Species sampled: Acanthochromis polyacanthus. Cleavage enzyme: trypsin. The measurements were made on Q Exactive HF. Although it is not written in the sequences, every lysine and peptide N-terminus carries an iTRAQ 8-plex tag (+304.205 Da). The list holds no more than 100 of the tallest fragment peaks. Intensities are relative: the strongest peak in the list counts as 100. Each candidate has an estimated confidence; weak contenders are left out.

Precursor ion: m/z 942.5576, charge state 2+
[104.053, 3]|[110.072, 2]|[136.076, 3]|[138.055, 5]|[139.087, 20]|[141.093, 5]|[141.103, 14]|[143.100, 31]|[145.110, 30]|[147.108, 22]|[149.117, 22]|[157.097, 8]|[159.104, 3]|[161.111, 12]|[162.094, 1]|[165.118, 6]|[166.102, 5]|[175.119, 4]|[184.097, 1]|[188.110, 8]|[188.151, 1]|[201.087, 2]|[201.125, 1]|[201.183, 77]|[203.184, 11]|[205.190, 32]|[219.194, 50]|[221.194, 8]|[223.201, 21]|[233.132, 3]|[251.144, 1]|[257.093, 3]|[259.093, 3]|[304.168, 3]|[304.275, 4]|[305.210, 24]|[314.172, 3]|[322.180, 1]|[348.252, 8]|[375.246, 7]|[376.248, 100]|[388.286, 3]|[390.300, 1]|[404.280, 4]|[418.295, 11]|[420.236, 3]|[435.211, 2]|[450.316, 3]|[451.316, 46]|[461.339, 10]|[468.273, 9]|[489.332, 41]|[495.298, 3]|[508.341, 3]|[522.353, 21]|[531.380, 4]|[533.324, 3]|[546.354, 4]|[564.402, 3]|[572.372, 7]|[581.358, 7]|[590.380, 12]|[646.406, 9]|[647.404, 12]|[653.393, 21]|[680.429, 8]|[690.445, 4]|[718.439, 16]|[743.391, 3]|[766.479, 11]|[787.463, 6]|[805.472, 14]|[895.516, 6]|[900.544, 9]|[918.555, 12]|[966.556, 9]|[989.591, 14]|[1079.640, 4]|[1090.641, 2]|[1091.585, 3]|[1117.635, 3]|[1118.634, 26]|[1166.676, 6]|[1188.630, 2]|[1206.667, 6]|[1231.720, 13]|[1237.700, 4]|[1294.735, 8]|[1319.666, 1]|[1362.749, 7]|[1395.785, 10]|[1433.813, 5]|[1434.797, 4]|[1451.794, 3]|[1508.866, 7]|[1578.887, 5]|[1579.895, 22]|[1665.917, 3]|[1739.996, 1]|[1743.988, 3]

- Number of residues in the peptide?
  13 residues long.

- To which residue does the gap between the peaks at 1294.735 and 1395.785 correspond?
  The difference is 101.050, which corresponds to threonine (T), residue mass 101.048.

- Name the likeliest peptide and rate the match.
  #1 AITGASLAEIMAK, 0.99

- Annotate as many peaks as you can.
  104.053 [immonium M], 201.087 [internal AE], 201.125 [internal SL], 305.210 [intact tag], 314.172 [internal LAE], 348.252 [a1], 376.248 [b1], 451.316 [y1], 461.339 [a2], 489.332 [b2], 522.353 [y2], 572.372 [b3-H2O], 590.380 [b3], 647.404 [b4], 653.393 [y3], 690.445 [a5], 718.439 [b5], 766.479 [y4], 787.463 [b6-H2O], 805.472 [b6], 895.516 [y5], 900.544 [b7-H2O], 918.555 [b7], 966.556 [y6], 989.591 [b8], 1079.640 [y7], 1090.641 [a9], 1118.634 [b9], 1166.676 [y8], 1231.720 [b10], 1237.700 [y9], 1294.735 [y10], 1362.749 [b11], 1395.785 [y11], 1433.813 [b12], 1508.866 [y12]

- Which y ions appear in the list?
  y1, y2, y3, y4, y5, y6, y7, y8, y9, y10, y11 and y12.